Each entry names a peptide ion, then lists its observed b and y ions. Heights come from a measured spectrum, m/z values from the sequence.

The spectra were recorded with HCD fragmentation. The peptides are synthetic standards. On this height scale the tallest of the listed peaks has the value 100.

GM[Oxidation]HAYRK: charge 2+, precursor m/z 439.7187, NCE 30
337.690 <100.0> <y5(2+)>
537.314 <52.6> <y4>
674.373 <47.3> <y5>
466.277 <22.6> <y3>
147.113 <18.5> <y1>
269.161 <8.3> <y4(2+)>
205.064 <8.2> <b2>
342.123 <6.5> <b3>
411.208 <6.2> <y6(2+)>
413.160 <5.4> <b4>
303.214 <1.9> <y2>

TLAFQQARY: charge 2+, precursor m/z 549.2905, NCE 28
883.442 <100.0> <y7>
215.139 <65.6> <b2>
812.405 <42.3> <y6>
665.337 <33.5> <y5>
286.176 <28.3> <b3>
537.278 <20.1> <y4>
409.219 <9.7> <y3>
406.706 <7.5> <y6(2+)>
442.225 <6.2> <y7(2+)>
338.182 <5.4> <y2>
498.767 <4.1> <y8(2+)>
333.172 <4.1> <y5(2+)>
182.081 <3.7> <y1>
433.245 <3.1> <b4>
458.754 <2.3> <b8(2+)>
996.526 <1.6> <y8>
561.303 <1.1> <b5>
916.500 <0.7> <b8>
689.362 <0.7> <b6>
760.399 <0.3> <b7>

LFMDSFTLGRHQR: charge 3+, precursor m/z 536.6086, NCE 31
674.333 <100.0> <y11(2+)>
747.867 <39.6> <y12(2+)>
608.813 <27.2> <y10(2+)>
551.299 <23.5> <y9(2+)>
261.160 <15.3> <b2>
175.119 <13.1> <y1>
440.236 <4.9> <y3>
303.178 <4.5> <y2>
507.783 <2.9> <y8(2+)>
653.324 <1.4> <b11(2+)>
434.249 <1.4> <y7(2+)>

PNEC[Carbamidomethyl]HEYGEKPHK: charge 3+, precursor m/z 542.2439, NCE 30
764.336 <100.0> <y12(2+)>
384.142 <44.2> <b6(2+)>
707.314 <41.2> <y11(2+)>
695.383 <34.2> <y6>
739.810 <31.1> <b12(2+)>
381.224 <30.4> <y3>
858.447 <28.5> <y7>
429.727 <27.5> <y7(2+)>
642.793 <25.7> <y10(2+)>
147.113 <24.9> <y1>
319.621 <22.2> <b5(2+)>
212.103 <20.4> <b2>
638.235 <16.0> <b5>
341.146 <15.8> <b3>
465.674 <15.4> <b7(2+)>
767.278 <11.1> <b6>
562.778 <9.3> <y9(2+)>
494.248 <8.9> <y8(2+)>
509.319 <8.9> <y4>
284.172 <8.9> <y2>
987.489 <8.2> <y8>